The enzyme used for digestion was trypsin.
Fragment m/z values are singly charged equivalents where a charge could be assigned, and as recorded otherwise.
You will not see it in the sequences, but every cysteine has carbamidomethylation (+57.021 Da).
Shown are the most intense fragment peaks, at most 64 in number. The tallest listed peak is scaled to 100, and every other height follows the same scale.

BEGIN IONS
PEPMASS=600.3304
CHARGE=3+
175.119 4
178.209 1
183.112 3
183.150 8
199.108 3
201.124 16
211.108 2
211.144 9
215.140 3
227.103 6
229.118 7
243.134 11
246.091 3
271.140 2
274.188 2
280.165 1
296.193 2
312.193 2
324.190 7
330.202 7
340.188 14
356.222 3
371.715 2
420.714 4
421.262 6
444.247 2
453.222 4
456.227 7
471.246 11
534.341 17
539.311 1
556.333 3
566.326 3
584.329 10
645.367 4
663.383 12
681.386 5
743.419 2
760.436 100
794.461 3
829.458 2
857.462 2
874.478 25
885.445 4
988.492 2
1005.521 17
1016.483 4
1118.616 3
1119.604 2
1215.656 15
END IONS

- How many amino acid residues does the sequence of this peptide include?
  15 residues.

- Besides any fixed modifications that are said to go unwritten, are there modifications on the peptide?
  No, none.

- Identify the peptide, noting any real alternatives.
  EVIELPLMNPELFVR [very strong]

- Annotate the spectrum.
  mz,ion
175.12,y1
183.15,internal-LP-CO
199.11,internal-PE-CO
201.12,a2
211.11,b2-H2O
211.14,internal-LP
215.14,internal-IE-CO
227.10,internal-PE
229.12,b2
243.13,internal-IE
246.09,internal-MN
274.19,y2
324.19,b3-H2O
340.19,internal-ELP
371.72,y6-H2O++
456.23,internal-PLMN
471.25,b4
534.34,y4
556.33,a5
584.33,b5
645.37,y5-H2O
663.38,y5
681.39,b6
760.44,y6
794.46,b7
874.48,y7
988.49,y8-NH3
1005.52,y8
1215.66,y10

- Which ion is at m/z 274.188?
  The ion at m/z 274.188 is y2, corresponding to the last 2 residues (VR), charge 1+.

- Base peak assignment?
  The m/z 760.436 peak is y6, meaning the last 6 residues (PELFVR), charge 1+.

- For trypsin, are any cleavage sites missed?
  Missed sites: 0.

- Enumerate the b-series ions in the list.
  b2, b4, b5, b6 and b7.